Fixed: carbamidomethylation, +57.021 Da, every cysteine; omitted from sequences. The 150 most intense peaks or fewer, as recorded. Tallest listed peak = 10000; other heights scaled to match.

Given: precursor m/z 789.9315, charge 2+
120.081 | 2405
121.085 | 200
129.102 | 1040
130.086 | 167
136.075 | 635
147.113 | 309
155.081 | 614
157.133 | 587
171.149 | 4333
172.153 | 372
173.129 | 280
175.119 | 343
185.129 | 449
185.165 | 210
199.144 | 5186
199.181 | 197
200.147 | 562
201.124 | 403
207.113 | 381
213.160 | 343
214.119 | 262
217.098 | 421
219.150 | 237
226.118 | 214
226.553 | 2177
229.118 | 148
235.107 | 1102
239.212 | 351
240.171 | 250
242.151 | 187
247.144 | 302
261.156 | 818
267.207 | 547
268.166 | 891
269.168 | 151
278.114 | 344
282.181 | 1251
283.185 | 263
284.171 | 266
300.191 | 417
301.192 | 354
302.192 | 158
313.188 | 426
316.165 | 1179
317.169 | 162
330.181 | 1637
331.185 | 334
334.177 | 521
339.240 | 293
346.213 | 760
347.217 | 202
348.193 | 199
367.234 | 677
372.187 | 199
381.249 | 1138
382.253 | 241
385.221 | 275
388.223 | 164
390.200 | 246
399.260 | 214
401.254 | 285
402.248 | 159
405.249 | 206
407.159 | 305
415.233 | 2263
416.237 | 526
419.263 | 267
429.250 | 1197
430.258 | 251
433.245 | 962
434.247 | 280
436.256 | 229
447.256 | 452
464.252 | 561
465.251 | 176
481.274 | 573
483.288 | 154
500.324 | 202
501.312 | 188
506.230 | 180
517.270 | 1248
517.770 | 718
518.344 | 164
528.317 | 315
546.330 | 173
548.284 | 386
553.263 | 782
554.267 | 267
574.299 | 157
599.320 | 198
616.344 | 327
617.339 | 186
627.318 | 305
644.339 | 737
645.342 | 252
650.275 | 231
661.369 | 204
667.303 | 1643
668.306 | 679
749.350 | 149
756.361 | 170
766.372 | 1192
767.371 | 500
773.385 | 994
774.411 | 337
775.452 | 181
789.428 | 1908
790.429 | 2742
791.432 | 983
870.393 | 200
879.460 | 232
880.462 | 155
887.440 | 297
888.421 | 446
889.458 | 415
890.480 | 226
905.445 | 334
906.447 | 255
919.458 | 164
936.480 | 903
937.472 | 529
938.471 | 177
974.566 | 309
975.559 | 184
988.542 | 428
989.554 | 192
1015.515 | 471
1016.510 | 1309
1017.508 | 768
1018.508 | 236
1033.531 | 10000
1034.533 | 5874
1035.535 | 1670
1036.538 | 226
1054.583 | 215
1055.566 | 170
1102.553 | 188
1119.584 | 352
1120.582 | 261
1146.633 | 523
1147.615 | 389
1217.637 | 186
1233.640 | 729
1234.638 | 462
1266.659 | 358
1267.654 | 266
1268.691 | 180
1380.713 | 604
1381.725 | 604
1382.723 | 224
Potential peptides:
#1 VVFSLPGIVNYENK (99%)
PTMs: none; Elemental formula: C74H115N17O21; Monoisotopic mass: 1577.8453 Da; Precursor error: +2.0 ppm; Bond coverage: 12 of 13; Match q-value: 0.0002; Measured neutral mass: 1577.848 Da; Order not fixed by the main ion series: none
Fragment annotation:
mz,ion
120.081,F immonium
121.085,F immonium 13C
129.102,y1-H2O
130.086,y1-NH3
136.075,Y immonium
147.113,y1
155.081,int. PG
171.149,a2
172.153,a2 13C
173.129,int. SL-CO
185.165,int. IV-CO
199.144,b2
200.147,b2 13C
201.124,int. SL
207.113,int. FS-CO
213.160,int. IV
214.119,int. VN
217.098,int. FS-H2O
219.150,int. VF-CO
235.107,int. FS
247.144,int. VF
261.156,y2
268.166,int. LPG
269.168,int. LPG 13C
278.114,int. NY
316.165,int. VFS-H2O
317.169,int. VFS-H2O 13C
330.181,int. FSL-H2O
331.185,int. FSL-H2O 13C
334.177,int. VFS
346.213,b3
347.217,b3 13C
348.193,int. FSL
367.234,int. PGIV
372.187,y3-H2O
381.249,int. LPGI
382.253,int. LPGI 13C
390.200,y3
405.249,a4
407.159,int. NYE
415.233,b4-H2O
416.237,b4-H2O 13C
433.245,b4
434.247,b4 13C
481.274,int. PGIVN
517.270,y9++
517.770,y9++ 13C
528.317,b5-H2O
546.330,b5
553.263,y4
554.267,y4 13C
644.339,int. PGIVNY
645.342,int. PGIVNY 13C
650.275,y5-NH3
667.303,y5
668.306,y5 13C
749.350,y6-NH3
766.372,y6
767.371,y6 13C
879.460,y7
880.462,y7 13C
919.458,y8-NH3
936.480,y8
1015.515,y9-H2O
1016.510,y9-NH3
1017.508,y9-NH3 13C
1018.508,y9-NH3 13C2
1033.531,y9
1034.533,y9 13C
1035.535,y9 13C2
1036.538,y9 13C3
1233.640,y11
1234.638,y11 13C
1380.713,y12
1381.725,y12 13C
1382.723,y12 13C2

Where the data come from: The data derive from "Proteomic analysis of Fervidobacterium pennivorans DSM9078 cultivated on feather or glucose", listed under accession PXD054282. The sample was sourced from Fervidobacterium pennivorans DSM 9078. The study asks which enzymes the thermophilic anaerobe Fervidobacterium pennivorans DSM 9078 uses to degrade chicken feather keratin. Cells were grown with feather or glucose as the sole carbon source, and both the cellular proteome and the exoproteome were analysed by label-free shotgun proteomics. Sample conditions: strain: DSM 9078; genome: CP003260. Proteins were cut into peptides with trypsin. Mass spectrometer: Orbitrap Exploris 480.